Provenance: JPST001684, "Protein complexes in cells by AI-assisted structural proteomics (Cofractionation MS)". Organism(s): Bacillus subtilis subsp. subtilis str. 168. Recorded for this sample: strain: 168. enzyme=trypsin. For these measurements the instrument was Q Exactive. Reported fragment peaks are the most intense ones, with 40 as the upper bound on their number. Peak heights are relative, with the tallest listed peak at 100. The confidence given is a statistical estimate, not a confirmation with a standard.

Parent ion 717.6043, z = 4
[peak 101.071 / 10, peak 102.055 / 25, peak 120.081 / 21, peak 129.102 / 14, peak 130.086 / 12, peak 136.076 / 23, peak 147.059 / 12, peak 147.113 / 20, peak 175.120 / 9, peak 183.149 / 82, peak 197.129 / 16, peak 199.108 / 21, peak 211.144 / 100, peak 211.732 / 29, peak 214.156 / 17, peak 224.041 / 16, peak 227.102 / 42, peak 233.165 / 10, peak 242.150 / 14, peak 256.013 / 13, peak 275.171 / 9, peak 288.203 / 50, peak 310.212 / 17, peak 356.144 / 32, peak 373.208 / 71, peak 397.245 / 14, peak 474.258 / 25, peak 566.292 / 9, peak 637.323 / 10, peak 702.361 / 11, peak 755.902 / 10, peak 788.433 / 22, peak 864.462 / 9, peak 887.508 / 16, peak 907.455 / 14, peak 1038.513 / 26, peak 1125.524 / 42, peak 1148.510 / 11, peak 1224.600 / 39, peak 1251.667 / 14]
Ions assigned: {"147.113": "y(1)", "373.208": "y(3)", "474.258": "y(4)", "702.361": "y(6)", "1148.510": "y(10)", "242.150": "b(2)", "1251.667": "b(11)", "129.102": "y(1)-H2O", "130.086": "y(1)-NH3", "101.071": "a(1)", "214.156": "a(2)", "356.144": "internal PEE", "102.055": "imm E"}
Putative peptide: QLLQDLGREPTPEEIAEDMDLTPEK
P(correct): 90%
Formula: C122H199N31O46S; Calculated monoisotopic mass: 2866.3906 Da; Explained intensity: 29%; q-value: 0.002; Neutral mass: 2866.388 Da